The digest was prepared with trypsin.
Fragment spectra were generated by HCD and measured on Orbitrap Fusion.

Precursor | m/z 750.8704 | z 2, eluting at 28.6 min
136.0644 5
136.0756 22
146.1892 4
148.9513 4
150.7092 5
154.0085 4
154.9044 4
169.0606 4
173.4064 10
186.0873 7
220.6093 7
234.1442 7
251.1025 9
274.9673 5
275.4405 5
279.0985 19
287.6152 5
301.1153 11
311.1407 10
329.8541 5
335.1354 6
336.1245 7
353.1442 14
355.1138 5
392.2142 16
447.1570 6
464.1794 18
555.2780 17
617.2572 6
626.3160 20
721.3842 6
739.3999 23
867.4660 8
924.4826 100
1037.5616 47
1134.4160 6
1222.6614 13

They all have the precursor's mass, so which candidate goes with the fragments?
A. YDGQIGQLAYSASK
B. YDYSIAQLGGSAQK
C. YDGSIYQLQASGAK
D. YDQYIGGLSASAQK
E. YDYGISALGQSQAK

A - YDGQIGQLAYSASK.

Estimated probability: 0.99
Peak annotations: 136.0756 immonium Y, 186.0873 int. GQ, 234.1442 y2, 251.1025 a2, 279.0985 b2, 301.1153 int. DGQ, 336.1245 b3, 392.2142 y4, 447.1570 b4-NH3, 464.1794 b4, 555.2780 y5, 617.2572 b6-NH3, 626.3160 y6, 721.3842 y7-H2O, 739.3999 y7, 867.4660 y8, 924.4826 y9, 1037.5616 y10, 1222.6614 y12